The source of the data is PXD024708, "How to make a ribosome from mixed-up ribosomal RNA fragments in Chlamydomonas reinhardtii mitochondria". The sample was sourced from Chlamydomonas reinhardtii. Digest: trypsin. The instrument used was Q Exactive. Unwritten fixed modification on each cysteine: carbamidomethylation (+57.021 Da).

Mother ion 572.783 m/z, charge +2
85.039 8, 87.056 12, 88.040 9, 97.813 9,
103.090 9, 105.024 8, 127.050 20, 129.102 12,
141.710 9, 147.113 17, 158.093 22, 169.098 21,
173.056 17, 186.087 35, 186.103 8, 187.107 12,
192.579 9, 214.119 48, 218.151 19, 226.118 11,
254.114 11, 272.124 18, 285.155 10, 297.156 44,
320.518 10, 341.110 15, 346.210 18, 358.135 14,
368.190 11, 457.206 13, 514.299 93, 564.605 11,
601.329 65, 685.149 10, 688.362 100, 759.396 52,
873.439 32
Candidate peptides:
1) GDVNASSPAQAK, probability 99%
Modified residues: none
Explained intensity: 81%
Protein match: Uncharacterized protein (CHLRE_07g322500v5, A8I7A8)
Position in protein: 63-74
Organism: Chlamydomonas reinhardtii
Observed mass: 1143.551 Da
Explained peaks:
85.039 8 "unknown", 87.056 12 "Imm-N", 88.040 9 "Imm-D", 97.813 9 "unknown",
103.090 9 "unknown", 105.024 8 "unknown", 127.050 20 "unknown", 129.102 12 "y1-H2O",
141.710 9 "unknown", 147.113 17 "y1", 158.093 22 "internal NA-CO", 169.098 21 "internal PA",
173.056 17 "b2", 186.087 35 "internal NA", 186.103 8 "unknown", 187.107 12 "unknown",
192.579 9 "unknown", 214.119 48 "internal VN", 218.151 19 "y2", 226.118 11 "unknown",
254.114 11 "b3-H2O", 272.124 18 "b3", 285.155 10 "internal VNA", 297.156 44 "internal PAQ",
320.518 10 "unknown", 341.110 15 "unknown", 346.210 18 "y3", 358.135 14 "unknown",
368.190 11 "internal PAQA", 457.206 13 "b5", 514.299 93 "y5", 564.605 11 "unknown",
601.329 65 "y6", 685.149 10 "unknown", 688.362 100 "y7", 759.396 52 "y8",
873.439 32 "y9"